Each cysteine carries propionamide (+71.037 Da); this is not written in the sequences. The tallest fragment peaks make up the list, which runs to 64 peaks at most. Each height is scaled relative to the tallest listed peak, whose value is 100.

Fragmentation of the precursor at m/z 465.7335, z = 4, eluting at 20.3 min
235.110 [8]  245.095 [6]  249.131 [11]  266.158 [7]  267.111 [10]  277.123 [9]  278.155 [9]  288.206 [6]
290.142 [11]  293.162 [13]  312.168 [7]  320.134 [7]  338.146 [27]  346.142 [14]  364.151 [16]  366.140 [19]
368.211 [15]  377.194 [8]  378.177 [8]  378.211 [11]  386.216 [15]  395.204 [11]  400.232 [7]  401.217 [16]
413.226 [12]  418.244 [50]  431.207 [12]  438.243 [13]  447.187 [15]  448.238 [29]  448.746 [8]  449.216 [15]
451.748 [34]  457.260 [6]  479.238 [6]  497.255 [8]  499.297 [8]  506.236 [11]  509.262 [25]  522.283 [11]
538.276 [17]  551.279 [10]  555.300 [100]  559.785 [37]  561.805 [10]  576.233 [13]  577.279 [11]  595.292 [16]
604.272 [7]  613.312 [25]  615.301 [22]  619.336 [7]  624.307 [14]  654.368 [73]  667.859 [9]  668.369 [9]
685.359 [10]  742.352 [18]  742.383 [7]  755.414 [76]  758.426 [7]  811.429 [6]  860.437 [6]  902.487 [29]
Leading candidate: KHEAFETDFTVHKDR (secure)
Mods: none
Monoisotopic mass: 1858.8962 Da
Share of listed intensity explained: 71%
Bond coverage: 11 of 14
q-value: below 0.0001
Protein: Spectrin alpha chain, non-erythrocytic 1 (SPTAN1, Q13813)
Taxon: Homo sapiens
Explained peaks: y2 290.142 | y3 418.244 | y4 555.300 | y4^2+ 278.155 | y5 654.368 | y6 755.414 | y6^2+ 378.211 | y7 902.487 | y7^2+ 451.748 | y8^2+ 509.262 | y9^2+ 559.785 | y10^2+ 624.307 | b2 266.158 | b3 395.204 | b5 613.312 | b6 742.352 | y3-18 400.232 | y3-17 401.217 | y4-17 538.276 | y9-17^2+ 551.279 | y10-18^2+ 615.301 | b2-17 249.131 | b3-18 377.194 | b3-17 378.177 | b4-18 448.238 | b4-17 449.216 | b5-18 595.292 | HE internal 267.111 | HEA-18 internal 320.134 | HEA internal 338.146 | TDF-18 internal 346.142 | TDF internal 364.151

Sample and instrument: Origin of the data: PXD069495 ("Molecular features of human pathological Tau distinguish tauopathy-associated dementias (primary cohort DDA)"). Organism(s): Homo sapiens. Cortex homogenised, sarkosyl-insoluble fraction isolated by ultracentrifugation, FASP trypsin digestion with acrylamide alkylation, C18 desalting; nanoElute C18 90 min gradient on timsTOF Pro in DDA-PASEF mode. Protein cleavage by trypsin. Acquisition instrument: timsTOF Pro.